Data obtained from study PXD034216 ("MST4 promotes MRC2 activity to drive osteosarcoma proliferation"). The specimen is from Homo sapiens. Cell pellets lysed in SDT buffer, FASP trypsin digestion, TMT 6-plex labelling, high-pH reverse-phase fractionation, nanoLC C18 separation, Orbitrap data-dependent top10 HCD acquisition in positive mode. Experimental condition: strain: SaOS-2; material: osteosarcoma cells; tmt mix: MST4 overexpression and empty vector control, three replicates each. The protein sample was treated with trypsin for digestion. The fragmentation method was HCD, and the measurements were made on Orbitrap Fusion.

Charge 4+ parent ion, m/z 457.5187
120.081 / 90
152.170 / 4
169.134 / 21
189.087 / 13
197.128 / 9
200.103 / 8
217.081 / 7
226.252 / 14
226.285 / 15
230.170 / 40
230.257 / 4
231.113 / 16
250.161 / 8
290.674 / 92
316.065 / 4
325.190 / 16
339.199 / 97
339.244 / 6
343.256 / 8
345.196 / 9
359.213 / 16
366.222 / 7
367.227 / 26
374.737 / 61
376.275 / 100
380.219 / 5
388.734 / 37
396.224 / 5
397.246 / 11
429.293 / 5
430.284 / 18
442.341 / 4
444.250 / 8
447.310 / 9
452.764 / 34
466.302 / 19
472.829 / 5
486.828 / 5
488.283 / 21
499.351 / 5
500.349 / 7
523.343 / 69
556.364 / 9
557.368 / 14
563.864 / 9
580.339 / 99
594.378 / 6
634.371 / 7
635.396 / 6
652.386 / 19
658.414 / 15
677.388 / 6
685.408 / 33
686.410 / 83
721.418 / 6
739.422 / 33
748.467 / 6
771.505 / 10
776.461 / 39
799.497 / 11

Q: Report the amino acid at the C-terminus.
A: K = lysine.

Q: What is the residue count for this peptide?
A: Number of residues: 12.

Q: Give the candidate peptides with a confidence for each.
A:
- [+229.1629]-HVNPVQALSEFK[+229.1629] (0.99)

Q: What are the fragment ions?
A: 376.275 -> y1, 580.339 -> b3, 339.199 -> b4(2+), 290.674 -> b3(2+), 120.081 -> imm(F), 523.343 -> y2, 230.170 -> intact tag, 776.461 -> b5, 388.734 -> b5(2+), 452.764 -> b6(2+), 739.422 -> y4, 367.227 -> b1, 169.134 -> int PV-CO, 488.283 -> b7(2+), 652.386 -> y3, 466.302 -> b2, 189.087 -> int SE-CO, 197.128 -> int PV, 200.103 -> int QA, 444.250 -> b6-NH3(2+), 634.371 -> y3-H2O, 217.081 -> int SE, 677.388 -> b4, 748.467 -> a5, 396.224 -> int PVQA, 380.219 -> b5-NH3(2+)

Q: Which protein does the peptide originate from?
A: Catenin alpha-1 (CTNNA1, P35221), residues 890 to 901.